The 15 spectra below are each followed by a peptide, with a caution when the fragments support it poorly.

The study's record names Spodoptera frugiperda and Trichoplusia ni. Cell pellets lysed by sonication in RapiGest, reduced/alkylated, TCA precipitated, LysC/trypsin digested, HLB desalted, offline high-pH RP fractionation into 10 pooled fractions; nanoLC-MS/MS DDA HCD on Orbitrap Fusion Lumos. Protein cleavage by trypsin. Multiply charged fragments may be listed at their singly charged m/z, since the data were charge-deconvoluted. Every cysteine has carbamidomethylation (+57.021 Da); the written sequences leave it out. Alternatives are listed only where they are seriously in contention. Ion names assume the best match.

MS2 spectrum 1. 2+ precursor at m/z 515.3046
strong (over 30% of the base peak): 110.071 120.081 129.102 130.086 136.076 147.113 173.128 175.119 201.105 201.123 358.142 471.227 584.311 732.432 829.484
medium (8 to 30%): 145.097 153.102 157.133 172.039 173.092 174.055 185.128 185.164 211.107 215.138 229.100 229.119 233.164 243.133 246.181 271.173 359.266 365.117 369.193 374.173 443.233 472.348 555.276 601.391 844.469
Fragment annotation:
| m/z | ion |
|---|---|
| 147.11 | y1 |
| 246.18 | y2 |
| 359.27 | y3 |
| 472.35 | y4 |
| 601.39 | y5 |
| 732.43 | y6 |
| 829.48 | y7 |
| 201.12 | b2 |
| 129.10 | y1-H2O |
| 130.09 | y1-NH3 |
| 173.13 | a2 |
| 358.14 | int PME |
| 374.17 | int MEI |
| 471.23 | int PMEI |
| 584.31 | int PMEIL |
Sequence: LSPMEILVK
Confidence: 99%
Next best: nothing close

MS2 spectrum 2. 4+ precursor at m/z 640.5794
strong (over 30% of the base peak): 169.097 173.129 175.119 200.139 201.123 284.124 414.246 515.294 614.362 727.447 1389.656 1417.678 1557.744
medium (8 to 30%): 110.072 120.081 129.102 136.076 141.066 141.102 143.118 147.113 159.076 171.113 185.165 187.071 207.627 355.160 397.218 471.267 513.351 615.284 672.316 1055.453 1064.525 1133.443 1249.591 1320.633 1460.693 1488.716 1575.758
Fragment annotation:
| m/z | ion |
|---|---|
| 175.12 | y1 |
| 414.25 | y4 |
| 207.63 | y4++ |
| 515.29 | y5 |
| 614.36 | y6 |
| 727.45 | y7 |
| 187.07 | b2 |
| 284.12 | b3 |
| 355.16 | b4 |
| 397.22 | y4-NH3 |
| 1064.53 | b22-H2O++ |
| 159.08 | a2 |
| 141.10 | int PA-CO |
| 143.12 | int LG-CO |
| 169.10 | int PA |
| 171.11 | int LG |
| 173.13 | int SL-CO |
| 201.12 | int SL |
| 110.07 | imm. H |
| 120.08 | imm. F |
Sequence: ADPAPFSEHVHASSLGASAIVTPAAR
Confidence: 90%
Next best: nothing close

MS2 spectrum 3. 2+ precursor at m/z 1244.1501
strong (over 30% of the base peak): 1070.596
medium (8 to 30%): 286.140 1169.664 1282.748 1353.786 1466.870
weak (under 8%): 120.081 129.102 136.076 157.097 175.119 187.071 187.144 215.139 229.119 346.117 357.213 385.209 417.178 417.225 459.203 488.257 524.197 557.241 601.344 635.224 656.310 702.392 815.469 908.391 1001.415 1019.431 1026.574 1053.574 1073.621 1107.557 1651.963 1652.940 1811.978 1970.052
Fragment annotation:
| m/z | ion |
|---|---|
| 175.12 | y1 |
| 417.23 | y5 |
| 488.26 | y6 |
| 601.34 | y7 |
| 702.39 | y8 |
| 815.47 | y9 |
| 1070.60 | y12 |
| 1169.66 | y13 |
| 1282.75 | y14 |
| 1353.79 | y15 |
| 1466.87 | y16 |
| 1651.96 | y18 |
| 1811.98 | y19 |
| 1970.05 | y21 |
| 157.10 | b2 |
| 286.14 | b3 |
| 385.21 | b4 |
| 1019.43 | b10 |
| 1053.57 | y12-NH3 |
| 656.31 | b7-H2O |
| 1001.42 | b10-H2O |
| 129.10 | a2 |
| 357.21 | a4 |
| 187.07 | int GE |
| 187.14 | int TL-CO |
| 215.14 | int TL |
| 229.12 | int EV |
| 346.12 | int CGQ |
| 417.18 | int GEVM |
| 459.20 | int CGQI |
Sequence: VGEVMGTCGQIALVPGTLTLAGGGAR with an M+2 precursor
Confidence: 99%
Next best: nothing close

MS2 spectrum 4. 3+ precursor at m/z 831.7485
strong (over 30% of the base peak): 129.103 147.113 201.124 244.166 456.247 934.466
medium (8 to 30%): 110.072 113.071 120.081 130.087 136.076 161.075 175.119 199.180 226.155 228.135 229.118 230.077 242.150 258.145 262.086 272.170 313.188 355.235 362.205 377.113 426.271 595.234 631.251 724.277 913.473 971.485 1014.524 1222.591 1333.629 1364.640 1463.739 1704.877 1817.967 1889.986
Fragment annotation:
| m/z | ion |
|---|---|
| 147.11 | y1 |
| 362.21 | y3 |
| 934.47 | y8 |
| 1222.59 | y10 |
| 1463.74 | y12 |
| 1704.88 | y14 |
| 1817.97 | y15 |
| 230.08 | b2 |
| 377.11 | b3 |
| 129.10 | y1-H2O |
| 130.09 | y1-NH3 |
| 258.15 | y2-NH3 |
| 1333.63 | y11-NH3 |
| 313.19 | int AIQ |
| 355.24 | int IQL |
| 426.27 | int LAIQ |
| 120.08 | imm. F |
Sequence: NDM[+15.9949]NLAIQLLQCKPDNFVSQK with an M+1 precursor
Confidence: 90%
Next best: nothing close

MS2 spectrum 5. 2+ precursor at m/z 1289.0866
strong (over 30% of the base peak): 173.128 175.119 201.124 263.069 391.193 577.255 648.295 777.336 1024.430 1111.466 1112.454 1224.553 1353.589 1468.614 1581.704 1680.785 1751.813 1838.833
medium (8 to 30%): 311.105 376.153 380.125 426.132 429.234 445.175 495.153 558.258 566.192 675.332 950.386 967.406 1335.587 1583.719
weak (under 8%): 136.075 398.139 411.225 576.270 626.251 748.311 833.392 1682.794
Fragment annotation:
| m/z | ion |
|---|---|
| 175.12 | y1 |
| 391.19 | y3 |
| 577.26 | y5 |
| 648.30 | y6 |
| 777.34 | y7 |
| 967.41 | y8 |
| 1024.43 | y9 |
| 1111.47 | y10 |
| 1224.55 | y11 |
| 1353.59 | y12 |
| 1468.61 | y13 |
| 1581.70 | y14 |
| 1680.79 | y15 |
| 1751.81 | y16 |
| 1838.83 | y17 |
| 201.12 | b2 |
| 429.23 | b4 |
| 576.27 | b5 |
| 950.39 | y8-NH3 |
| 1335.59 | y12-H2O |
| 411.23 | b4-H2O |
| 558.26 | b5-H2O |
| 675.33 | b6-CH4SO |
| 173.13 | a2 |
| 263.07 | int DM[+15.9949] |
| 311.11 | int M[+15.9949]Y |
| 376.15 | int IDM[+15.9949] |
| 380.13 | int M[+15.9949]YS-H2O |
| 398.14 | int M[+15.9949]YS |
| 426.13 | int DM[+15.9949]Y |
| 136.08 | imm. Y |
Sequence: SLIDM[+15.9949]YSAVLDELSGW[+3.9949]EAGETDR
Confidence: 90%
Next best: nothing close

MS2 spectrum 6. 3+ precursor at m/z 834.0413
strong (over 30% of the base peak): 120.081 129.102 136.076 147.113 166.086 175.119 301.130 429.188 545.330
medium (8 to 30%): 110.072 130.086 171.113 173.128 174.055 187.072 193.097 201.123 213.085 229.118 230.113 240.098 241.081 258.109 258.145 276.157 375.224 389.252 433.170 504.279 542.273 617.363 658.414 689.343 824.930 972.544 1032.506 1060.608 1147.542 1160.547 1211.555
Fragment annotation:
| m/z | ion |
|---|---|
| 175.12 | y1 |
| 389.25 | y3 |
| 504.28 | y4 |
| 617.36 | y5 |
| 301.13 | b2 |
| 429.19 | b3 |
| 542.27 | b4 |
| 689.34 | b5 |
| 1147.54 | y9-CH4SO |
| 187.07 | int AD |
| 201.12 | int DI-CO |
| 229.12 | int DI |
| 258.11 | int ADA |
| 110.07 | imm. H |
| 120.08 | imm. F |
| 136.08 | imm. Y |
Sequence: YHQLFADADDIDNW[+31.9898]M[+15.9949]LDTLR
Confidence: 40%
Next best: nothing close

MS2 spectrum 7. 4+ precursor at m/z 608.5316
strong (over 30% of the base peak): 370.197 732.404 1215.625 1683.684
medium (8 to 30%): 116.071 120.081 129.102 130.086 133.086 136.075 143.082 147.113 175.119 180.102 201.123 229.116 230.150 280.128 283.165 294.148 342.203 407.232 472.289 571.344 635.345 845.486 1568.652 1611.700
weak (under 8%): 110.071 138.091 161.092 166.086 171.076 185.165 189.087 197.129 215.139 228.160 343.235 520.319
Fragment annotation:
| m/z | ion |
|---|---|
| 147.11 | y1 |
| 294.15 | y2 |
| 407.23 | y3 |
| 520.32 | y4 |
| 635.35 | y5 |
| 189.09 | b2 |
| 1568.65 | b14 |
| 1683.68 | b15 |
| 129.10 | y1-H2O |
| 130.09 | y1-NH3 |
| 230.15 | y2-CH4SO |
| 343.24 | y3-CH4SO |
| 571.34 | y5-CH4SO |
| 171.08 | b2-H2O |
| 161.09 | a2 |
| 342.20 | int IDI |
Sequence: STQIEEAVGNLCLDDIDILM[+15.9949]K and a calcium ion in place of two protons (+37.947 Da), position not fixed by the fragments
Confidence: 40%
Next best: nothing close

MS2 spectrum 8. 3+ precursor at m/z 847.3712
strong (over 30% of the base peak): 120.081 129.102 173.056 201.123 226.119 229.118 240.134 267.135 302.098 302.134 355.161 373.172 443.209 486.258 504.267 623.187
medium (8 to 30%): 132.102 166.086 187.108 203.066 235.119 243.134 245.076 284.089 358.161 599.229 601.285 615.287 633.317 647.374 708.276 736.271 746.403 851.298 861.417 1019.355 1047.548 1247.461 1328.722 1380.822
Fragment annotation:
| m/z | ion |
|---|---|
| 132.10 | y1 |
| 504.27 | y4 |
| 861.42 | y7 |
| 173.06 | b2 |
| 302.10 | b3 |
| 243.13 | y2-H2O |
| 358.16 | y3-H2O |
| 486.26 | y4-H2O |
| 284.09 | b3-H2O |
| 1019.36 | b9-H2O |
| 1247.46 | b11-H2O |
| 302.13 | int SDV |
| 355.16 | int EKD-H2O |
| 373.17 | int EKD |
| 623.19 | int PQE[+23.9581]ED |
| 736.27 | int PQE[+23.9581]EDI |
Sequence: DGELPQEEDIDLSDVDLEKDEL and an aluminium ion in place of three protons (+23.958 Da), position not fixed by the fragments
Confidence: 40%
Next best: nothing close

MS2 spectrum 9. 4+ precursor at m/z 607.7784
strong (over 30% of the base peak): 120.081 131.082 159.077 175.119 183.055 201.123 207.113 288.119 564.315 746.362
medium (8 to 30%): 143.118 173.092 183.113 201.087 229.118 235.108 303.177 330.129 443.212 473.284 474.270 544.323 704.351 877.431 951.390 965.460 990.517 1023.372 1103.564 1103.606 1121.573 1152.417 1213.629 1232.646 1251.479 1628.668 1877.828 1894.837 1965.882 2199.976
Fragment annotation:
| m/z | ion |
|---|---|
| 175.12 | y1 |
| 303.18 | y3 |
| 473.28 | y5 |
| 544.32 | y6 |
| 704.35 | y7 |
| 965.46 | y9 |
| 1894.84 | y17 |
| 1965.88 | y18 |
| 2199.98 | y20 |
| 229.12 | b2 |
| 1251.48 | b11 |
| 1877.83 | y17-NH3 |
| 201.12 | a2 |
| 474.27 | int LVFN |
| 120.08 | imm. F |
Sequence: VESFASLSNYDLVFNCAGLGAR with a calcium ion in place of two protons (+37.947 Da) (unlocalised)
Confidence: 40%
Next best: nothing close

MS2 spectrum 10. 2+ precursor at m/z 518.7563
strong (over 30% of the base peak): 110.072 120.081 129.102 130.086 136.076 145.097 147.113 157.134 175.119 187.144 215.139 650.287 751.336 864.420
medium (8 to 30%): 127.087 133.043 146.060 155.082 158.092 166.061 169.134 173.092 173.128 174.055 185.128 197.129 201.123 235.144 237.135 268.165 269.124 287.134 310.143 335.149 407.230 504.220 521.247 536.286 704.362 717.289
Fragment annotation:
| m/z | ion |
|---|---|
| 175.12 | y1 |
| 521.25 | y3 |
| 650.29 | y4 |
| 751.34 | y5 |
| 864.42 | y6 |
| 173.09 | b2 |
| 158.09 | y1-NH3 |
| 504.22 | y3-NH3 |
| 155.08 | b2-H2O |
| 268.17 | b3-H2O |
| 145.10 | a2 |
Sequence: ATLTEW[+31.9898]QR
Confidence: 90%
Next best: nothing close

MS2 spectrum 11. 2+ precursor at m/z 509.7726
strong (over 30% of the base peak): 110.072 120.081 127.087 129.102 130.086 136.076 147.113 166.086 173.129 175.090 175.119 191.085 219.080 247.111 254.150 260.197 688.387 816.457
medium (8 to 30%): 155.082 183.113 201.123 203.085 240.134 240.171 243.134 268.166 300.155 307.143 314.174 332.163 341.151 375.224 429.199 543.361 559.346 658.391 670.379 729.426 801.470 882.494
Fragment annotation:
| m/z | ion |
|---|---|
| 175.12 | y1 |
| 543.36 | y5 |
| 658.39 | y6 |
| 729.43 | y7 |
| 816.46 | y8 |
| 203.09 | b2 |
| 175.09 | a2 |
Sequence: AMSADALLAR
Confidence: 99%
Next best: nothing close

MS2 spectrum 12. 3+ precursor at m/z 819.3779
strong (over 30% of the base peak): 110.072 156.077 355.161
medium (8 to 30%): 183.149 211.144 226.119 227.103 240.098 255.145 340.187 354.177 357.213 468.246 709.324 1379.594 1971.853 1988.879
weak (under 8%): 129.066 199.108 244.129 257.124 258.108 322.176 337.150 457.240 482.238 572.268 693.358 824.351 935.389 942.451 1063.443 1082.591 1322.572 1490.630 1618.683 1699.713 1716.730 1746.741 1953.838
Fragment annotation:
| m/z | ion |
|---|---|
| 156.08 | y1 |
| 255.15 | y2 |
| 457.24 | y4 |
| 572.27 | y5 |
| 709.32 | y6 |
| 824.35 | y7 |
| 1322.57 | y12 |
| 1379.59 | y13 |
| 1988.88 | y18 |
| 211.14 | b2 |
| 340.19 | b3 |
| 468.25 | b4 |
| 693.36 | b6 |
| 935.39 | y8-NH3 |
| 1063.44 | y9-NH3 |
| 1490.63 | y14-NH3 |
| 1618.68 | y15-NH3 |
| 1746.74 | y16-NH3 |
| 1971.85 | y18-NH3 |
| 322.18 | b3-H2O |
| 183.15 | a2 |
| 199.11 | int PE-CO |
| 226.12 | int QP |
| 227.10 | int PE |
| 240.10 | int EQ-H2O |
| 257.12 | int QQ |
| 258.11 | int EQ |
| 337.15 | int PEQ-H2O |
| 354.18 | int QPQ |
| 355.16 | int PEQ |
| 482.24 | int QPQQ |
| 110.07 | imm. H |
Sequence: LPEQPQQQQGGGQQQDHDTTVH
Confidence: 99%
Next best: nothing close

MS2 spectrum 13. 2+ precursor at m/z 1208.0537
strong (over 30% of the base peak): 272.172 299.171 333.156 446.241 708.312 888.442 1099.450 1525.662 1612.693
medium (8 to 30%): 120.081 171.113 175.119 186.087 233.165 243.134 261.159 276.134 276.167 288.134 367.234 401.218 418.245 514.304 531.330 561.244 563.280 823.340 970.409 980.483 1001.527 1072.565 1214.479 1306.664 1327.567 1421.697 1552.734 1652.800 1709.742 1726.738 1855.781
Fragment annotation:
| m/z | ion |
|---|---|
| 175.12 | y1 |
| 272.17 | y2 |
| 401.22 | y3 |
| 561.24 | y4 |
| 708.31 | y5 |
| 823.34 | y6 |
| 970.41 | y7 |
| 1099.45 | y8 |
| 1214.48 | y9 |
| 1327.57 | y10 |
| 1525.66 | y12 |
| 1612.69 | y13 |
| 1726.74 | y14 |
| 1855.78 | y15 |
| 171.11 | b2 |
| 299.17 | b3 |
| 446.24 | b4 |
| 418.25 | a4 |
| 186.09 | int GQ |
| 233.17 | int FI-CO |
| 243.13 | int IE |
| 261.16 | int FI |
| 276.13 | int QF |
| 333.16 | int GQF |
| 120.08 | imm. F |
Sequence: LGQFIENSPTLDEFDFCEPR with an M+1 precursor
Confidence: 99%
Next best: nothing close

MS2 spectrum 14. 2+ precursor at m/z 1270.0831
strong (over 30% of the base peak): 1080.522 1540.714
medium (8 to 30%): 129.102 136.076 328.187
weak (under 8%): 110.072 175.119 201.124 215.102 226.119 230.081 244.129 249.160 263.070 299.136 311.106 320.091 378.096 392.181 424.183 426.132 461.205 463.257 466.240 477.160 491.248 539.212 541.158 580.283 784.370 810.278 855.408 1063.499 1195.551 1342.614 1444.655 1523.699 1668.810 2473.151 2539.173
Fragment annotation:
| m/z | ion |
|---|---|
| 175.12 | y1 |
| 466.24 | y3 |
| 580.28 | y4 |
| 784.37 | y6 |
| 855.41 | y7 |
| 1080.52 | y9 |
| 1195.55 | y10 |
| 1342.61 | y11 |
| 1540.71 | y13 |
| 1668.81 | y14 |
| 215.10 | b2 |
| 328.19 | b3 |
| 491.25 | b4 |
| 1063.50 | y9-NH3 |
| 1523.70 | y13-NH3 |
| 463.26 | a4 |
| 226.12 | int PQ |
| 244.13 | int DK |
| 263.07 | int M[+15.9949]D |
| 311.11 | int YM[+15.9949] |
| 378.10 | int M[+15.9949]DD |
| 392.18 | int DLY |
| 426.13 | int YM[+15.9949]D |
| 461.21 | int PTFD |
| 539.21 | int DLYM[+15.9949] |
| 541.16 | int YM[+15.9949]DD |
| 136.08 | imm. Y |
Sequence: VDLYM[+15.9949]DDKPTFDPQAGFNYQR with an M+3 precursor
Confidence: 99%
Next best: nothing close

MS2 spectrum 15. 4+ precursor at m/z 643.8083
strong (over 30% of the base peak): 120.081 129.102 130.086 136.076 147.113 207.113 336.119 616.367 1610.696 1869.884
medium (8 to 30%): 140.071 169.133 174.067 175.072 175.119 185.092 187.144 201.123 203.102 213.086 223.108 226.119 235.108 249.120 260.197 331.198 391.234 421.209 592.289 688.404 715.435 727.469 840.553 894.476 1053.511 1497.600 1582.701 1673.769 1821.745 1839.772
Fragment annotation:
| m/z | ion |
|---|---|
| 147.11 | y1 |
| 260.20 | y2 |
| 187.14 | y3++ |
| 616.37 | y5 |
| 715.44 | y6 |
| 1673.77 | y15 |
| 1869.88 | y17 |
| 129.10 | y1-H2O |
| 130.09 | y1-NH3 |
| 213.09 | b2-H2O |
| 1610.70 | b16-H2O |
| 1839.77 | b18-H2O |
| 203.10 | a2 |
| 120.08 | imm. F |
Sequence: ETISSGQPVSAFTLGDNDVENLLK, carrying a calcium ion in place of two protons (+37.947 Da) at an undetermined site
Confidence: 40%
Next best: nothing close